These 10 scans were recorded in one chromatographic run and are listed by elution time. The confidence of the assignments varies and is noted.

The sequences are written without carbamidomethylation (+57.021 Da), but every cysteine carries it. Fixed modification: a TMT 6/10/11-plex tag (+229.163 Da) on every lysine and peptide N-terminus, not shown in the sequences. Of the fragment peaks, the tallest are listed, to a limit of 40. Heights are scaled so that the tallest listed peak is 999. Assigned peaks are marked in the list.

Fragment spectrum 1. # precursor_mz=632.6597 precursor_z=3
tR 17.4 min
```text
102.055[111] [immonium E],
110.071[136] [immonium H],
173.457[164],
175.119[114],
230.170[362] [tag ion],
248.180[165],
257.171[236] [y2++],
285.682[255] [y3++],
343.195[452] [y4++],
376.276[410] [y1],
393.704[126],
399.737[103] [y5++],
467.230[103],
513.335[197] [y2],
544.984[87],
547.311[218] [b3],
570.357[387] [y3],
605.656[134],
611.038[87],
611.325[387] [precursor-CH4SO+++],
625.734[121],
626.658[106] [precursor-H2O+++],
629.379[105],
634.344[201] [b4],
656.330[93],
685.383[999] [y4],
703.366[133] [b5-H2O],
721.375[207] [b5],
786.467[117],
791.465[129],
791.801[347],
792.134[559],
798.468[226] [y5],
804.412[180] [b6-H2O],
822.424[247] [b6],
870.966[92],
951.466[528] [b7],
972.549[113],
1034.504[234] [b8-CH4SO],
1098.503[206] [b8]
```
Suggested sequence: SVMSSTEM(ox)IN(deam)GHK (confidence 99%)
Error: +2.0 ppm

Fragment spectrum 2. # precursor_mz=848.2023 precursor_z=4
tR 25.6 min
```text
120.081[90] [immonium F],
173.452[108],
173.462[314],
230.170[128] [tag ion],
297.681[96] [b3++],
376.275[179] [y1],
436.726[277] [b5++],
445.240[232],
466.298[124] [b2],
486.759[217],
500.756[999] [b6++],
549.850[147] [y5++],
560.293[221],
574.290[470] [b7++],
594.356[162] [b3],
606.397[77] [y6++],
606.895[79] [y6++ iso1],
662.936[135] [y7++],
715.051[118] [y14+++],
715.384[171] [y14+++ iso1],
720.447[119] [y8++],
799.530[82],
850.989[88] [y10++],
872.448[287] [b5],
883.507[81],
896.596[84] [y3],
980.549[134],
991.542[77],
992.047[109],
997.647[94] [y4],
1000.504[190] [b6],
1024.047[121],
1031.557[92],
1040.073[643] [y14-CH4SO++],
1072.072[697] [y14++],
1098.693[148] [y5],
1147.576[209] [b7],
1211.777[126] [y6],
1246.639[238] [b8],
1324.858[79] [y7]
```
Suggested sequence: VHQYDQFVPSEENM(ox)DLLTTYKK via the M+1 peak (confidence 98%)

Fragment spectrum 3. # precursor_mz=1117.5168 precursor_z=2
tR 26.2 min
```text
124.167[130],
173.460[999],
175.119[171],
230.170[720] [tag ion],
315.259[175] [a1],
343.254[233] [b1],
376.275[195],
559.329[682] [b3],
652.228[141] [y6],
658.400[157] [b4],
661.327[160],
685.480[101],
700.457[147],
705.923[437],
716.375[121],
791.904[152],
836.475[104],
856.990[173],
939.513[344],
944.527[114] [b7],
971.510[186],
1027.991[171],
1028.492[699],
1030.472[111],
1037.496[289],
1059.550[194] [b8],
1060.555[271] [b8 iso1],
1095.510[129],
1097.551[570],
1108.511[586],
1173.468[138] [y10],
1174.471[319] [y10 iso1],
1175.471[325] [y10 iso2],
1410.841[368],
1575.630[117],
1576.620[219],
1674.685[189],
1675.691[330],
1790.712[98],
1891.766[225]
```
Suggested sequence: LTDVSAQDFSMRPSSSDC via the M+2 peak (confidence 85%)

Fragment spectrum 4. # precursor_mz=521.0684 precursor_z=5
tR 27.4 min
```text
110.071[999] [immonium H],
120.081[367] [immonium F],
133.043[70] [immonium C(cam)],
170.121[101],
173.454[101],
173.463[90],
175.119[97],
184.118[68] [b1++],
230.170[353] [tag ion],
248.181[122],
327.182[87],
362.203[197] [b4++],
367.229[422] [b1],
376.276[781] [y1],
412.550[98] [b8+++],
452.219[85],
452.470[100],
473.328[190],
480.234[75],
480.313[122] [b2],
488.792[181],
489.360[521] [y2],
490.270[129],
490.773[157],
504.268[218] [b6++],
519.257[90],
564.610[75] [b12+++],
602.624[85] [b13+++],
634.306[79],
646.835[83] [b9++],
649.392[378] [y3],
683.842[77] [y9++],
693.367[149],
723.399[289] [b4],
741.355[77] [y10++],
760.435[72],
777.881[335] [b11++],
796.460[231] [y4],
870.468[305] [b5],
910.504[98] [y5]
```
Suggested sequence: HLQDFHLN(deam)GFDHNFCLK (confidence 98%)
Error: +2.2 ppm

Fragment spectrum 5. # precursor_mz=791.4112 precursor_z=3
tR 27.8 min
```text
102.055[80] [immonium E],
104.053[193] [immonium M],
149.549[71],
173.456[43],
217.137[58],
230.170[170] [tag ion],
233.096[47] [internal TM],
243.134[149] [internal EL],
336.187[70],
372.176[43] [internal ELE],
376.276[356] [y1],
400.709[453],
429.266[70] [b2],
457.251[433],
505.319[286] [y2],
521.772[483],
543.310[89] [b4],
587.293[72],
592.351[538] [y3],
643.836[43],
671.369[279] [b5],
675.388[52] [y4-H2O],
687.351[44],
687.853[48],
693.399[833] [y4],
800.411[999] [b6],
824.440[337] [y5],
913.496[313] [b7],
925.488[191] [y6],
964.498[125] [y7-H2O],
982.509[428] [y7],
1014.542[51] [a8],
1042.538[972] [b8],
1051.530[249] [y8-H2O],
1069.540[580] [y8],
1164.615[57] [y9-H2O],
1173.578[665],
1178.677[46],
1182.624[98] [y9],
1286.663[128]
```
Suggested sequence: AQGGQELEM(ox)ISGTMTSEK via the M+1 peak (confidence 90%)

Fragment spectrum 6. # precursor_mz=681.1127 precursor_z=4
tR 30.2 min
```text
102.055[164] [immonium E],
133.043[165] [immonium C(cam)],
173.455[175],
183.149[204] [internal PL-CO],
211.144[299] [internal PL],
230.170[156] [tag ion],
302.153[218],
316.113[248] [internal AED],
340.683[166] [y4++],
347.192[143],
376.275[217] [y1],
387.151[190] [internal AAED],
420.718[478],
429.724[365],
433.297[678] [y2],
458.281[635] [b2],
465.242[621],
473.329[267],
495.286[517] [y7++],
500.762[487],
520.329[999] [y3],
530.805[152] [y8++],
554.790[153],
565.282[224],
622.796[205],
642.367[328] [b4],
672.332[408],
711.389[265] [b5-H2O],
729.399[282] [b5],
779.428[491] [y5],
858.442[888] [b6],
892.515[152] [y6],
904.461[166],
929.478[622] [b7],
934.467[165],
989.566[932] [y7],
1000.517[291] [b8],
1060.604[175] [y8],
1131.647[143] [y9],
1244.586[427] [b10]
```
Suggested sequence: EVPSSEAAEDVM(ox)VAAPLVCSGK via the M+1 peak (confidence 90%)

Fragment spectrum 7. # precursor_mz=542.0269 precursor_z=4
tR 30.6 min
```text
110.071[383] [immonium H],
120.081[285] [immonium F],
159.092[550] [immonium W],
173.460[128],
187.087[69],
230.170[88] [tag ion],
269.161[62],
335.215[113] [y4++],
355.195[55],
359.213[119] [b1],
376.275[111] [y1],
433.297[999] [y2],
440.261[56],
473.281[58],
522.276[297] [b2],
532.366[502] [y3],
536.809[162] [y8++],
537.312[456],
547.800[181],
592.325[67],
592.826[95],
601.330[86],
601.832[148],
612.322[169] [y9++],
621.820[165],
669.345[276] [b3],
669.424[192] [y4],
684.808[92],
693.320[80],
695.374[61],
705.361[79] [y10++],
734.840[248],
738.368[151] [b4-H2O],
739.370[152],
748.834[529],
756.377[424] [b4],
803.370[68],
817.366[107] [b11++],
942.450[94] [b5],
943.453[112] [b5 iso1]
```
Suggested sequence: EYFSWEGAFQHVGK plus a sodium ion in place of a proton (+21.982 Da), site not determined (confidence 90%)

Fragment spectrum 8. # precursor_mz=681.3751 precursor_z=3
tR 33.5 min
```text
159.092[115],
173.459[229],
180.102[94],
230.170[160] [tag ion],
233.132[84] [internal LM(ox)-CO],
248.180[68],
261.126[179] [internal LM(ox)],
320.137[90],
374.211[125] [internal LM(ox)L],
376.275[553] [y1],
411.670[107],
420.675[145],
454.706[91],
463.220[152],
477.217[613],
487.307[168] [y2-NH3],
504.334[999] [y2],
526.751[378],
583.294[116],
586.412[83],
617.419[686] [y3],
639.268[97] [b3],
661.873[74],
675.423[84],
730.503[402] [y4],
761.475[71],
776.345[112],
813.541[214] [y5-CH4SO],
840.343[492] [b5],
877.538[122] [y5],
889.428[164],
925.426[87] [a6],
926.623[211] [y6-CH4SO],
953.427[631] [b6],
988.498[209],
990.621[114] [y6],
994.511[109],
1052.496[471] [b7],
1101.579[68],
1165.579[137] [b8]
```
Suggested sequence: M(diox)DMSNIVLM(ox)LIQK (confidence 60%) or MDM(diox)SNIVLM(ox)LIQK (confidence 30%)
Positional isomers that this scan does not fully resolve.

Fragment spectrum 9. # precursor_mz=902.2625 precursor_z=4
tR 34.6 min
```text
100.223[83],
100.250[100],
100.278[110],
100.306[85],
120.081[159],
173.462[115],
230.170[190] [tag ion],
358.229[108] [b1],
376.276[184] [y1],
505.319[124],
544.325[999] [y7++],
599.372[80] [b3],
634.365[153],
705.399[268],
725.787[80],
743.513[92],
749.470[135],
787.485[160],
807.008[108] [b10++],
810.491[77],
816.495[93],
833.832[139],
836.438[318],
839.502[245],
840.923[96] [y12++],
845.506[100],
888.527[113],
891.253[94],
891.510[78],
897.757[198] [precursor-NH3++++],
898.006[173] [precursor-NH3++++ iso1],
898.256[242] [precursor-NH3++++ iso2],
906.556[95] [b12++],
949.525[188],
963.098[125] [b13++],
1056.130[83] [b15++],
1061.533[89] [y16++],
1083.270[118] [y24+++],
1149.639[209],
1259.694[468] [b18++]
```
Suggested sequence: QLQLITSLKEQAIGEYEDLRAENQK via the M+1 peak (confidence 90%)

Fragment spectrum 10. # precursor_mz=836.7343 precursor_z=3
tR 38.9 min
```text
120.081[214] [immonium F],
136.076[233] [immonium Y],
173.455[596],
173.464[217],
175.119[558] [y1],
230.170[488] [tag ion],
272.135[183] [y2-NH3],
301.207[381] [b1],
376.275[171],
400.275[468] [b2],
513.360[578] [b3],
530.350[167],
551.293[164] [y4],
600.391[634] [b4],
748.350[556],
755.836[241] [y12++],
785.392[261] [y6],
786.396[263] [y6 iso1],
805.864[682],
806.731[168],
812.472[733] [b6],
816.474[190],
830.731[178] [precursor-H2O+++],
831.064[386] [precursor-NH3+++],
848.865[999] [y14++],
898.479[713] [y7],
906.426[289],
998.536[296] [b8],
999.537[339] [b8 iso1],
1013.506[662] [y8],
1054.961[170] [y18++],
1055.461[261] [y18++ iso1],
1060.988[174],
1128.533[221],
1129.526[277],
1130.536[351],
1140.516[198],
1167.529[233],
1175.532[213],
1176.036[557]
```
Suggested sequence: AVISPDGECSIDDLSFYVNR and a sodium ion in place of a proton (+21.982 Da), position not fixed by the fragments (confidence 90%)

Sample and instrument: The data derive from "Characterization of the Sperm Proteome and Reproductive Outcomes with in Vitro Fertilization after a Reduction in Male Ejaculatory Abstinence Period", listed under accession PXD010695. The specimen is from Homo sapiens. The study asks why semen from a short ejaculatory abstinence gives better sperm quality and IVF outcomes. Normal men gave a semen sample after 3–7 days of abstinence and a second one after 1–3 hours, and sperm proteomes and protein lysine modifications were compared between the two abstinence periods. The protease here was trypsin. MS instrument: Orbitrap Fusion | fragmentation: HCD.